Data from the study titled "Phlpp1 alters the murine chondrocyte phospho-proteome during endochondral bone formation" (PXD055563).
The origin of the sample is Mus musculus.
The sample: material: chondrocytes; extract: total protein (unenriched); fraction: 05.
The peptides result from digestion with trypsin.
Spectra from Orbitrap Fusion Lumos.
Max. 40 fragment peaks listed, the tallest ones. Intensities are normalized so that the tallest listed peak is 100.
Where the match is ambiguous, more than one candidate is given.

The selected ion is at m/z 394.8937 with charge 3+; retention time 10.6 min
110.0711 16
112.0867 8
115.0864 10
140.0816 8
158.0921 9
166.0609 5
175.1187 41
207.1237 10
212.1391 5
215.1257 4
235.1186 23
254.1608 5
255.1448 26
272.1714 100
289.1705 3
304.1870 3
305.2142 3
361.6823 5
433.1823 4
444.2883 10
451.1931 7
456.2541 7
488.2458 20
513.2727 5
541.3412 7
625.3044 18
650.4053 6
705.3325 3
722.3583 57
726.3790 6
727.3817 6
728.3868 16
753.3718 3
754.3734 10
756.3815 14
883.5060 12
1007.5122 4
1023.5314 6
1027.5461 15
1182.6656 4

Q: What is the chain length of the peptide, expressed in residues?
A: A total of 7 residues.

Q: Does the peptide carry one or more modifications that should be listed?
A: Affirmative: a TMTpro tag on the N-terminus.

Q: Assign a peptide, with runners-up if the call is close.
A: [TMTpro]-RPHSEPR
Confidence in the match: very high
Other contenders: none

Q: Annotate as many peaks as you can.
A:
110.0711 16 Imm-H
112.0867 8 Imm-R-NH3
115.0864 10 unassigned
140.0816 8 unassigned
158.0921 9 y1-NH3
166.0609 5 unassigned
175.1187 41 y1
207.1237 10 internal-PH-CO
212.1391 5 unassigned
215.1257 4 unassigned
235.1186 23 internal-PH
254.1608 5 y2-H2O
255.1448 26 y2-NH3
272.1714 100 y2
289.1705 3 unassigned
304.1870 3 unassigned
305.2142 3 whole tag
361.6823 5 y6 2+
433.1823 4 unassigned
444.2883 10 unassigned
451.1931 7 internal-PHSE
456.2541 7 b5 2+
488.2458 20 y4
513.2727 5 unassigned
541.3412 7 b2-NH3
625.3044 18 y5
650.4053 6 unassigned
705.3325 3 y6-NH3
722.3583 57 y6
726.3790 6 unassigned
727.3817 6 unassigned
728.3868 16 unassigned
753.3718 3 unassigned
754.3734 10 unassigned
756.3815 14 unassigned
883.5060 12 unassigned
1007.5122 4 unassigned
1023.5314 6 unassigned
1027.5461 15 unassigned
1182.6656 4 p

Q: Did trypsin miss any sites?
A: No, none.

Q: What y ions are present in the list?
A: y1, y2, y4, y5 and y6.